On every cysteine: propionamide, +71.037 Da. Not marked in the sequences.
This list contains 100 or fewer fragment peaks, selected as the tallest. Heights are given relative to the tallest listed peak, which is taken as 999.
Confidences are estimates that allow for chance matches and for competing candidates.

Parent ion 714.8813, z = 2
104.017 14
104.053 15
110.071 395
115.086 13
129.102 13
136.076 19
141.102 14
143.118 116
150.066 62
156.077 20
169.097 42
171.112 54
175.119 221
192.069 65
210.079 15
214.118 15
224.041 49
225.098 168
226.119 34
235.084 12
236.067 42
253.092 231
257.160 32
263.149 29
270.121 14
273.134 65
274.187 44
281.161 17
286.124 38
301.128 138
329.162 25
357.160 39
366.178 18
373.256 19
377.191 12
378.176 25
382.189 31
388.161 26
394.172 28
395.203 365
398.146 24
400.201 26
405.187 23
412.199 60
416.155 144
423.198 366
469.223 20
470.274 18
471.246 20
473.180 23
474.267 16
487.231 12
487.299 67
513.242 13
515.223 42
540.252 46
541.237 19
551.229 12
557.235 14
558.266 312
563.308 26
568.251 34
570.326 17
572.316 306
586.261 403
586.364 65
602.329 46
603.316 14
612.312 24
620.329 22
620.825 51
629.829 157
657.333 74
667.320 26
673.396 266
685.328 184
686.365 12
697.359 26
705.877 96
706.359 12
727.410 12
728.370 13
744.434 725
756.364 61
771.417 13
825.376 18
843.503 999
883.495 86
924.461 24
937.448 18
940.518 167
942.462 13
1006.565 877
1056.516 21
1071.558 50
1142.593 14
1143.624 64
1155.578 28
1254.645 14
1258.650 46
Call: GIDHYVASVNVVR
Conf.: 99%
Modifications: none
Chemical formula: C63H101N19O19
Explained intensity: 83%
Backbone bonds with an ion: 12 of 12
Neutral mass: 1427.748 Da
Order taken from the database: none
Annotation: imm H 110.071, imm Y 136.076, a2 143.118, b2 171.112, y1 175.119, internal VN 214.118, internal DH-CO 225.098, internal DH 253.092, y2-NH3 257.160, internal HY-CO 273.134, y2 274.187, internal HY 301.128, internal IDH 366.178, y3 373.256, a4 395.203, b4-H2O 405.187, internal DHY 416.155, b4 423.198, y4-NH3 470.274, y4 487.299, internal DHYV 515.223, a5 558.266, y10-H2O 2+ 563.308, b5-H2O 568.251, y10 2+ 572.316, b5 586.261, y5 586.364, y11-H2O 2+ 620.825, y11 2+ 629.829, a6 657.333, b6-H2O 667.320, y6 673.396, b6 685.328, y12 2+ 686.365, parent-H2O 2+ 705.877, y7-NH3 727.410, a7 728.370, y7 744.434, b7 756.364, y8 843.503, b9-H2O 924.461, b9 942.462, y9 1006.565, b10 1056.516, y10 1143.624, b11 1155.578, b12 1254.645, y11 1258.650

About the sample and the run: The sample originates from Mus musculus. Digestion: trypsin.